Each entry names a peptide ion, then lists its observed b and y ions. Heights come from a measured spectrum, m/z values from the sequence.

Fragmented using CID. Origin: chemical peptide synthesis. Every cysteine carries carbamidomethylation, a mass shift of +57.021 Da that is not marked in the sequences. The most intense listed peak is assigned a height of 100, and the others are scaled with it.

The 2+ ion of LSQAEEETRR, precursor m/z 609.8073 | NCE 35
  175.119 → 20 <y1>
  201.123 → 16 <b2>
  329.182 → 22 <b3>
  331.220 → 6 <y2>
  345.680 → 20 <y5++>
  400.219 → 21 <b4>
  410.201 → 5 <y6++>
  432.268 → 69 <y3>
  445.720 → 19 <y7++>
  509.749 → 28 <y8++>
  522.751 → 7 <b9++>
  529.262 → 19 <b5>
  553.265 → 62 <y9++>
  561.310 → 69 <y4>
  658.304 → 13 <b6>
  690.353 → 56 <y5>
  787.347 → 13 <b7>
  819.396 → 14 <y6>
  888.395 → 4 <b8>
  890.433 → 21 <y7>
  1018.491 → 5 <y8>
  1044.496 → 100 <b9>

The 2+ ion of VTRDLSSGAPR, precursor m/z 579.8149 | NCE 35
  175.119 → 8 <y1>
  201.123 → 5 <b2>
  272.172 → 18 <y2>
  343.209 → 5 <y3>
  357.224 → 15 <b3>
  400.230 → 22 <y4>
  401.706 → 3 <y8++>
  408.714 → 1 <b8++>
  472.251 → 52 <b4>
  479.757 → 24 <y9++>
  487.262 → 23 <y5>
  492.759 → 1 <b10++>
  530.281 → 15 <y10++>
  574.294 → 37 <y6>
  585.336 → 2 <b5>
  672.367 → 5 <b6>
  687.378 → 77 <y7>
  759.400 → 6 <b7>
  802.405 → 64 <y8>
  816.421 → 12 <b8>
  887.458 → 100 <b9>
  958.506 → 2 <y9>
  984.511 → 14 <b10>

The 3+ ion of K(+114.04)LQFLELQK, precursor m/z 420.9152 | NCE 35
  147.113 → 5 <y1>
  178.618 → 1 <b2++>
  242.648 → 20 <b3++>
  259.153 → 3 <y4++>
  275.171 → 2 <y2>
  315.695 → 28 <y5++>
  356.229 → 36 <b2>
  372.724 → 63 <b5++>
  388.255 → 22 <y3>
  389.229 → 24 <y6++>
  437.245 → 17 <b6++>
  453.258 → 14 <y7++>
  484.288 → 16 <b3>
  493.787 → 8 <b7++>
  517.298 → 100 <y4>
  557.816 → 17 <b8++>
  630.382 → 20 <y5>
  631.356 → 36 <b4>
  744.440 → 5 <b5>
  777.451 → 27 <y6>
  873.483 → 2 <b6>

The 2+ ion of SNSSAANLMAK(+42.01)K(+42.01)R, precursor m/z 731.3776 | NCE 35
  289.114 → 4 <b3>
  345.224 → 31 <y2>
  376.146 → 5 <b4>
  447.183 → 9 <b5>
  472.771 → 4 <y7++>
  508.289 → 6 <y8++>
  515.330 → 74 <y3>
  518.221 → 19 <b6>
  543.808 → 15 <y9++>
  559.269 → 7 <b11++>
  586.367 → 91 <y4>
  587.324 → 20 <y10++>
  630.840 → 22 <y11++>
  632.263 → 12 <b7>
  644.322 → 8 <b12++>
  687.862 → 12 <y12++>
  717.408 → 100 <y5>
  745.348 → 16 <b8>
  830.492 → 49 <y6>
  876.388 → 19 <b9>
  944.535 → 62 <y7>
  947.425 → 14 <b10>
  1015.572 → 51 <y8>
  1086.609 → 19 <y9>
  1117.531 → 18 <b11>
  1173.641 → 16 <y10>
  1260.673 → 5 <y11>
  1287.636 → 26 <b12>

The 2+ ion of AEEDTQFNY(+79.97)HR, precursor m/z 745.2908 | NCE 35
  312.178 → 15 <y2>
  330.130 → 5 <b3>
  408.663 → 25 <y5++>
  445.157 → 11 <b4>
  472.692 → 4 <y6++>
  523.216 → 44 <y7++>
  546.204 → 16 <b5>
  555.208 → 34 <y3>
  580.730 → 39 <y8++>
  645.251 → 51 <y9++>
  658.235 → 1 <b10++>
  669.250 → 60 <y4>
  674.263 → 14 <b6>
  709.772 → 33 <y10++>
  816.319 → 100 <y5>
  821.331 → 11 <b7>
  935.374 → 2 <b8>
  944.377 → 5 <y6>
  1045.425 → 46 <y7>
  1160.452 → 15 <y8>
  1178.404 → 8 <b9>
  1289.495 → 7 <y9>
  1315.463 → 14 <b10>

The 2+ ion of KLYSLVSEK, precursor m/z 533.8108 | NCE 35
  242.186 → 6 <b2>
  276.155 → 2 <y2>
  363.187 → 12 <y3>
  405.250 → 4 <b3>
  462.256 → 7 <y4>
  492.282 → 2 <b4>
  575.340 → 5 <y5>
  605.366 → 4 <b5>
  662.372 → 22 <y6>
  704.434 → 10 <b6>
  791.466 → 3 <b7>
  825.435 → 100 <y7>
  920.509 → 13 <b8>
  938.519 → 85 <y8>

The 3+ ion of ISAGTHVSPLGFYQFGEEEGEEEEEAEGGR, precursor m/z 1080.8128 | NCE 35
  418.204 → 14 <y4>
  489.242 → 22 <y5>
  567.289 → 4 <b6>
  584.311 → 4 <b12++>
  618.284 → 24 <y6>
  660.763 → 4 <y12++>
  665.843 → 8 <b13++>
  666.357 → 16 <b7>
  725.284 → 8 <y13++>
  729.872 → 14 <b14++>
  747.327 → 37 <y7>
  753.389 → 24 <b8>
  789.806 → 6 <y14++>
  803.407 → 24 <b15++>
  818.316 → 6 <y15++>
  831.917 → 6 <b16++>
  850.442 → 4 <b9>
  876.369 → 41 <y8>
  891.850 → 29 <y16++>
  896.439 → 24 <b17++>
  955.880 → 18 <y17++>
  960.960 → 33 <b18++>
  963.526 → 27 <b10>
  1005.412 → 55 <y9>
  1020.547 → 20 <b11>
  1025.481 → 63 <b19++>
  1037.411 → 94 <y18++>
  1053.992 → 14 <b20++>
  1110.946 → 6 <y19++>
  1118.513 → 29 <b21++>
  1134.455 → 24 <y10>
  1139.456 → 22 <y20++>
  1167.616 → 41 <b12>
  1183.035 → 31 <b22++>
  1191.476 → 100 <y11>
  1195.998 → 4 <y21++>
  1244.525 → 33 <y22++>
  1247.556 → 31 <b23++>
  1288.041 → 8 <y23++>
  1312.077 → 37 <b24++>
  1320.519 → 43 <y12>
  1330.679 → 29 <b13>
  1337.575 → 6 <y24++>
  1376.599 → 33 <b25++>
  1406.104 → 4 <y25++>
  1412.117 → 14 <b26++>
  1449.561 → 35 <y13>
  1456.628 → 2 <y26++>
  1458.738 → 31 <b14>
  1476.638 → 53 <b27++>
  1505.149 → 12 <b28++>
  1520.658 → 6 <y28++>
  1533.660 → 10 <b29++>
  1578.604 → 8 <y14>
  1605.806 → 18 <b15>
  1635.625 → 33 <y15>
  1662.828 → 6 <b16>
  1782.694 → 18 <y16>
  1791.870 → 4 <b17>
  1910.752 → 4 <y17>
  1920.913 → 2 <b18>

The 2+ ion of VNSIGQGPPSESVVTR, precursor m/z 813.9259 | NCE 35
  276.167 → 5 <y2>
  301.151 → 3 <b3>
  375.235 → 8 <y3>
  414.235 → 3 <b4>
  471.256 → 3 <b5>
  474.303 → 4 <y4>
  486.261 → 5 <y9++>
  514.772 → 1 <y10++>
  561.336 → 13 <y5>
  578.801 → 3 <y11++>
  599.315 → 12 <b6>
  607.312 → 5 <y12++>
  656.336 → 14 <b7>
  663.854 → 14 <y13++>
  690.378 → 5 <y6>
  707.370 → 27 <y14++>
  753.389 → 2 <b8>
  764.392 → 7 <y15++>
  777.410 → 4 <y7>
  874.463 → 8 <y8>
  937.474 → 1 <b10>
  971.516 → 98 <y9>
  1028.537 → 100 <y10>
  1066.516 → 4 <b11>
  1153.548 → 2 <b12>
  1156.596 → 15 <y11>
  1213.617 → 48 <y12>
  1252.617 → 6 <b13>
  1326.701 → 2 <y13>
  1351.685 → 5 <b14>
  1413.733 → 2 <y14>
  1452.733 → 4 <b15>

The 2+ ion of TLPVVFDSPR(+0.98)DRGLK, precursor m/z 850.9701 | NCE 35
  317.218 → 1 <y3>
  411.260 → 3 <b4>
  465.262 → 2 <y8++>
  473.319 → 15 <y4>
  510.329 → 3 <b5>
  588.346 → 16 <y5>
  645.844 → 6 <y11++>
  657.397 → 4 <b6>
  695.378 → 2 <y12++>
  721.375 → 2 <b13++>
  743.904 → 94 <y13++>
  745.432 → 4 <y6>
  772.424 → 15 <b7>
  777.917 → 4 <b14++>
  800.446 → 7 <y14++>
  842.484 → 100 <y7>
  859.456 → 3 <b8>
  929.516 → 41 <y8>
  1044.543 → 11 <y9>
  1113.594 → 1 <b10>
  1191.612 → 14 <y10>
  1228.621 → 6 <b11>
  1290.680 → 5 <y11>
  1384.722 → 1 <b12>
  1389.749 → 2 <y12>
  1486.801 → 3 <y13>
  1554.828 → 3 <b14>

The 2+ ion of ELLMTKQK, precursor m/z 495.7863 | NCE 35
  243.134 → 3 <b2>
  356.218 → 1 <b3>
  374.723 → 4 <y6++>
  403.266 → 1 <y3>
  431.265 → 4 <y7++>
  487.258 → 100 <b4>
  504.314 → 5 <y4>
  635.354 → 7 <y5>
  748.439 → 8 <y6>
  844.460 → 1 <b7>